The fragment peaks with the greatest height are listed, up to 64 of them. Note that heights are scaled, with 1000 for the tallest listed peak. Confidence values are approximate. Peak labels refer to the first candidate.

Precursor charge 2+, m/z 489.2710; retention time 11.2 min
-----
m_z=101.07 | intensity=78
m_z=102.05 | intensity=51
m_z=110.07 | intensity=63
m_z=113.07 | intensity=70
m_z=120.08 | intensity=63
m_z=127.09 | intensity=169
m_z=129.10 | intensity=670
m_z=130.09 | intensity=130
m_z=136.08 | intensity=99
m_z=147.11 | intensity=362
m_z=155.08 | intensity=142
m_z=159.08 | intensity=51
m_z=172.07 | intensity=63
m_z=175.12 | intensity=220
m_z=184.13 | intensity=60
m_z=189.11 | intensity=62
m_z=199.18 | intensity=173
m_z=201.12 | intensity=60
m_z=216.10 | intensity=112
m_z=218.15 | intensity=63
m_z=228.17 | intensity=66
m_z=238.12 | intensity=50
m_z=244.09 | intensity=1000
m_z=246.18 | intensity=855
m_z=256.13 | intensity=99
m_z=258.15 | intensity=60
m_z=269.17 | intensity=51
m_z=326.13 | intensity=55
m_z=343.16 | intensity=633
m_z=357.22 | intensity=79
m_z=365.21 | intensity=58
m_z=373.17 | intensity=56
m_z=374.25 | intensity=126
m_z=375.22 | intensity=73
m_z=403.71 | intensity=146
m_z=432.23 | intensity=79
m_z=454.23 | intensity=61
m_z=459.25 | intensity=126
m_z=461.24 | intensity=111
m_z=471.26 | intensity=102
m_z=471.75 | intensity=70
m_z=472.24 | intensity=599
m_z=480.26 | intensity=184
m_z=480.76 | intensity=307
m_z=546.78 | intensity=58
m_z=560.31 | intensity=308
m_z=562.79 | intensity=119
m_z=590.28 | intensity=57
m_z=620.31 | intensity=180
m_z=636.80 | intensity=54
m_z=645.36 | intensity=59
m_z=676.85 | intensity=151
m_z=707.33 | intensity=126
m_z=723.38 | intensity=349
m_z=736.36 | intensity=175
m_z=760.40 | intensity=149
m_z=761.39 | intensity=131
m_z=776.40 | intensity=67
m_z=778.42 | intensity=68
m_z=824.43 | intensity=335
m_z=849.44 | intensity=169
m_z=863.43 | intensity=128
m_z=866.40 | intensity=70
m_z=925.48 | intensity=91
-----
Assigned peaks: 129.10 is y1-H2O | 147.11 is y1 | 480.76 is precursor-NH3^2 | 480.26 is precursor-H2O^2 | 736.36 is y7 | 849.44 is y8 | 760.40 is b7 | 130.09 is y1-NH3 | 471.26 is b4 | 120.08 is immonium F | 218.15 is y2 | 454.23 is b4-NH3 | 201.12 is y2-NH3 | 365.21 is y3
Possible peptides:
1) KINDAAFAK 0.90
Modifications: none
Elemental formula: C44H72N12O13
Calculated monoisotopic mass: 976.5342 Da
Backbone bonds with an ion: 6 of 8
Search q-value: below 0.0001
Taxon: Akkermansia muciniphila
Precursor neutral mass: 976.527 Da
Stretches of unproven order: N3-D4

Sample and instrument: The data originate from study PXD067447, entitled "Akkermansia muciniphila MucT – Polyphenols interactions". The sample is from Akkermansia muciniphila ATCC BAA-835. Recorded for this sample: strain: MucT (ATCC BAA-835); material: cells; medium: basal medium; treatment: vehicle control; time: 21 h. enzyme=trypsin. Run on Orbitrap Exploris 480, fragmented with HCD.